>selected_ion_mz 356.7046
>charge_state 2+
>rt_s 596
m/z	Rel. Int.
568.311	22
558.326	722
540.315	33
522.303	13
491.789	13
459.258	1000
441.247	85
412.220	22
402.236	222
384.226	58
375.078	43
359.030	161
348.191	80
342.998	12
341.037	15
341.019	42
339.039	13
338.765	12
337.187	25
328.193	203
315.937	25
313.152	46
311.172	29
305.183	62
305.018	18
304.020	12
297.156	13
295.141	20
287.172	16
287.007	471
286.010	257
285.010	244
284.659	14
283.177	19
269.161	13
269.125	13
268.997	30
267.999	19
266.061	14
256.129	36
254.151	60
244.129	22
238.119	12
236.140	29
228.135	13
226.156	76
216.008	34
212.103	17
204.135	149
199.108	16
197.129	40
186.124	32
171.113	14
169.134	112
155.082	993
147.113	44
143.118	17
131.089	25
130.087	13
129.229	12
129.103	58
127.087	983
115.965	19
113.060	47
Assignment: GPVGPTGK (99%)
Elemental formula: C31H53N9O10 | Theoretical neutral mass: 711.3915 Da | Precursor error: +4.4 ppm | Neutral mass: 711.395 Da | Cleavage: one end was not made by the enzyme | Order not fixed by the main ion series: none
Peak labels: a2 = 127.09, y1-H2O = 129.10, y1-NH3 = 130.09, y1 = 147.11, b2 = 155.08, internal PV-CO = 169.13, internal PT-CO = 171.11, y2-H2O = 186.12, internal PV = 197.13, internal PT = 199.11, y2 = 204.14, a3 = 226.16, b3-H2O = 236.14, internal GPT-H2O = 238.12, b3 = 254.15, internal GPT = 256.13, a4 = 283.18, y3-H2O = 287.17, y3 = 305.18, b4 = 311.17, internal GPTG = 313.15, y7 2+ = 328.19, precursor-NH3 2+ = 348.19, y4-H2O = 384.23, y4 = 402.24, y5-H2O = 441.25, y5 = 459.26, y6-H2O = 540.32, y6 = 558.33

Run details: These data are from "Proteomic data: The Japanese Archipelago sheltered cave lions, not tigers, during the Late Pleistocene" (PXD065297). Cleavage enzyme: trypsin. The measurements used Orbitrap Exploris 480 as the mass spectrometer and HCD for fragmentation.